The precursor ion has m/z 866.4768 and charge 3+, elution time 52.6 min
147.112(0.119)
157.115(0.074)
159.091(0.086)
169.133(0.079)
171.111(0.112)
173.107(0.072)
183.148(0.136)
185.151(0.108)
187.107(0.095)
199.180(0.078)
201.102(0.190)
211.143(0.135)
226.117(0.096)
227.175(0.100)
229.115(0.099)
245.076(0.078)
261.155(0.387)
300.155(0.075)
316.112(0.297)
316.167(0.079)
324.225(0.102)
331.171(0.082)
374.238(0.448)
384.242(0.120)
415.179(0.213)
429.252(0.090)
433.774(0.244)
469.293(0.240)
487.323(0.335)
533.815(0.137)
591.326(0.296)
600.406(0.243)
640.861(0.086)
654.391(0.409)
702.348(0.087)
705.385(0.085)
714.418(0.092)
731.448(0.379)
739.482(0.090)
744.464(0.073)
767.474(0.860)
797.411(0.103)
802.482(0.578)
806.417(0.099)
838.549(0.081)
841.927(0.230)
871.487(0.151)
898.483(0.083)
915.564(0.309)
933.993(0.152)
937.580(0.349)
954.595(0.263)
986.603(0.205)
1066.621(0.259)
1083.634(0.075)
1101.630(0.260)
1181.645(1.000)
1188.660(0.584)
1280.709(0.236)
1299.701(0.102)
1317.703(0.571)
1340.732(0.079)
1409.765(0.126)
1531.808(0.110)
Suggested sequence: SSRPLLIVAEDVESDALAMLILNK
Estimated confidence: confident
PTMs: none; Calculated monoisotopic mass: 2596.4146 Da; Error: -2.3 ppm; Share of listed intensity explained: 87%; Order not fixed by the main ion series: S1-R3, P4-L6
Peaks accounted for: 1181.645 = b11, 767.474 = b7, 1188.660 = y11, 802.482 = y7, 1317.703 = y12, 374.238 = y3, 654.391 = b6, 261.155 = y2, 731.448 = y6, 937.580 = b9, 487.323 = y4, 915.564 = y8, 316.112 = internal-AED, 591.326 = b11(2+), 1101.630 = y10, 1066.621 = b10, 433.774 = b8(2+), 600.406 = y5, 469.293 = b9(2+), 1280.709 = b12, 841.927 = b16(2+), 415.179 = internal-VAED, 986.603 = y9, 933.993 = b18(2+), 533.815 = b10(2+), 183.148 = internal-PL-28, 211.143 = internal-PL, 1409.765 = b13, 384.242 = b7(2+), 147.112 = y1, 171.111 = internal-VA, 1531.808 = y14, 797.411 = b15-18(2+), 1299.701 = y12-18, 324.225 = internal-PLL, 227.175 = internal-LL, 806.417 = b15(2+), 229.115 = internal-VE, 714.418 = y6-17, 429.252 = internal-LAML, 739.482 = a7, 640.861 = b12(2+), 705.385 = b13(2+), 331.171 = b3, 316.167 = internal-LAM, 199.180 = internal-LL-28, 245.076 = internal-ED, 300.155 = internal-VAE

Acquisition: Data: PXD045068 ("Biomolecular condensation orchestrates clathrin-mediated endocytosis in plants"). Organism: Arabidopsis thaliana. Conditions of this sample: strain: PSB-D; material: cell suspension culture. Cleavage enzyme: trypsin. Instrument: Q Exactive.